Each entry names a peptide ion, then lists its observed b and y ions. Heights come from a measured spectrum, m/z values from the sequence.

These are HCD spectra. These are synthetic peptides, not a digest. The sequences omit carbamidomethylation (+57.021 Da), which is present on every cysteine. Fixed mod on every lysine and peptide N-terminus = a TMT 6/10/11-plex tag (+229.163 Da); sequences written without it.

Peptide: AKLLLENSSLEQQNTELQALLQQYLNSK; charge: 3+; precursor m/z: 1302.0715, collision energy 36
• [301.207:6] (b1)
• [329.736:3] (b2++)
• [376.276:42] (y1)
• [442.820:14] (b4++)
• [463.308:55] (y2)
• [499.362:13] (b5++)
• [563.884:18] (b6++)
• [577.351:88] (y3)
• [620.905:22] (b7++)
• [658.465:23] (b2)
• [664.421:28] (b8++)
• [690.435:77] (y4)
• [707.937:54] (b9++)
• [764.479:35] (b10++)
• [771.549:29] (b3)
• [829.000:84] (b11++)
• [853.498:89] (y5)
• [884.633:39] (b4)
• [893.030:69] (b12++)
• [957.059:54] (b13++)
• [981.557:84] (y6)
• [997.717:39] (b5)
• [1014.081:50] (b14++)
• [1064.604:35] (b15++)
• [1109.615:98] (y7)
• [1126.760:41] (b6)
• [1129.126:71] (b16++)
• [1185.668:49] (b17++)
• [1222.699:100] (y8)
• [1240.803:31] (b7)
• [1249.697:46] (b18++)
• [1285.215:31] (b19++)
• [1327.835:21] (b8)
• [1335.783:58] (y9)
• [1341.758:9] (b20++)
• [1406.820:57] (y10)
• [1414.867:22] (b9)
• [1527.951:22] (b10)
• [1534.879:25] (y11)
• [1647.963:10] (y12)
• [1656.994:32] (b11)
• [1777.006:5] (y13)
• [1785.052:14] (b12)
• [1913.111:5] (b13)

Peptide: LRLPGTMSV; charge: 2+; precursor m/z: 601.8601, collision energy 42
• [118.086:37] (y1)
• [205.118:100] (y2)
• [336.159:7] (y3)
• [343.254:27] (b1)
• [355.250:7] (b4++)
• [383.760:16] (b5++)
• [434.284:55] (b6++)
• [499.355:42] (b2)
• [499.805:39] (b7++)
• [543.321:39] (b8++)
• [591.281:34] (y6)
• [612.439:7] (b3)
• [704.365:4] (y7)
• [766.514:12] (b5)
• [860.466:7] (y8)
• [867.561:33] (b6)
• [998.602:6] (b7)
• [1085.634:1] (b8)

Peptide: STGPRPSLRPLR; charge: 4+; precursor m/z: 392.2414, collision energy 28
• [175.119:20] (y1)
• [193.132:9] (y3++)
• [271.182:2] (y4++)
• [280.180:8] (y7+++)
• [288.203:4] (y2)
• [317.202:7] (b1)
• [327.724:1] (y5++)
• [364.565:4] (y9+++)
• [364.716:17] (b5++)
• [371.240:7] (y6++)
• [383.572:5] (y10+++)
• [385.256:71] (y3)
• [394.570:47] (b9+++)
• [417.254:3] (y11+++)
• [418.250:17] (b2)
• [419.767:100] (y7++)
• [426.921:5] (b10+++)
• [456.759:45] (b7++)
• [464.616:24] (b11+++)
• [475.271:42] (b3)
• [513.301:20] (b8++)

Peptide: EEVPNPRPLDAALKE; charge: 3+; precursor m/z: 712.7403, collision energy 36
• [148.060:2] (y1)
• [359.213:26] (b1)
• [488.255:61] (b2)
• [505.318:20] (y2)
• [526.290:42] (b7++)
• [543.324:5] (y8++)
• [574.817:1] (b8++)
• [587.324:67] (b3)
• [618.402:9] (y3)
• [621.374:1] (y9++)
• [631.359:3] (b9++)
• [669.901:14] (y10++)
• [684.377:5] (b4)
• [688.872:100] (b10++)
• [724.391:3] (b11++)
• [726.922:1] (y11++)
• [759.909:5] (b12++)
• [760.477:49] (y5)
• [775.449:21] (y12++)
• [798.419:27] (b5)
• [816.451:5] (b13++)
• [824.983:15] (y13++)
• [875.504:8] (y6)
• [889.504:12] (y14++)
• [988.588:2] (y7)
• [1085.640:21] (y8)

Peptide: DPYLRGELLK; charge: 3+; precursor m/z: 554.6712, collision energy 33
• [345.197:68] (b1)
• [376.276:15] (y1)
• [437.753:11] (b5++)
• [466.264:1] (b6++)
• [472.808:2] (y6++)
• [489.360:11] (y2)
• [529.350:1] (y7++)
• [530.785:9] (b7++)
• [587.327:2] (b8++)
• [602.444:8] (y3)
• [605.313:7] (b3)
• [643.869:4] (b9++)
• [659.408:100] (y9++)
• [718.397:3] (b4)
• [788.508:6] (y5)

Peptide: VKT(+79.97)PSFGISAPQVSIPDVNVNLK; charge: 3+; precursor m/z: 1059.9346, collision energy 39
• [329.239:16] (b1)
• [343.752:6] (b2++)
• [376.276:72] (y1)
• [434.259:10] (b3++)
• [489.360:40] (y2)
• [564.335:5] (y8++)
• [599.836:3] (b6++)
• [603.403:66] (y3)
• [628.346:13] (b7++)
• [684.888:14] (b8++)
• [686.497:14] (b2)
• [702.471:21] (y4)
• [728.404:6] (b9++)
• [763.923:11] (b10++)
• [812.449:2] (b11++)
• [816.514:25] (y5)
• [876.479:7] (b12++)
• [915.582:25] (y6)
• [1030.609:6] (y7)
• [1127.662:100] (y8)
• [1198.664:2] (b6)
• [1240.746:6] (y9)
• [1327.778:10] (y10)
• [1368.769:3] (b8)
• [1426.847:3] (y11)
• [1526.838:3] (b10)

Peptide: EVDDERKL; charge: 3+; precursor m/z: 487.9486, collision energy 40
• [132.102:2] (y1)
• [323.234:18] (y3++)
• [359.213:18] (b1)
• [387.755:100] (y4++)
• [445.269:13] (y5++)
• [458.281:8] (b2)
• [487.243:2] (b6++)
• [489.360:19] (y2)
• [502.782:1] (y6++)
• [552.317:4] (y7++)
• [573.308:27] (b3)
• [688.335:54] (b4)
• [817.378:2] (b5)

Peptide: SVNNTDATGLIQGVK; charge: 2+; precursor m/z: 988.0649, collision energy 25
• [317.202:18] (b1)
• [376.276:93] (y1)
• [416.271:32] (b2)
• [475.344:12] (y2)
• [530.314:16] (b3)
• [532.366:59] (y3)
• [644.357:15] (b4)
• [660.424:54] (y4)
• [745.404:20] (b5)
• [773.508:25] (y5)
• [860.431:100] (b6)
• [886.592:7] (y6)
• [931.468:21] (b7)
• [943.614:28] (y7)
• [1032.516:21] (b8)
• [1044.661:19] (y8)
• [1089.537:9] (b9)
• [1115.699:66] (y9)
• [1202.621:20] (b10)
• [1230.725:12] (y10)
• [1315.706:26] (b11)
• [1331.773:8] (y11)
• [1443.764:18] (b12)
• [1445.816:10] (y12)
• [1500.786:5] (b13)
• [1559.859:10] (y13)
• [1599.854:18] (b14)
• [1658.927:3] (y14)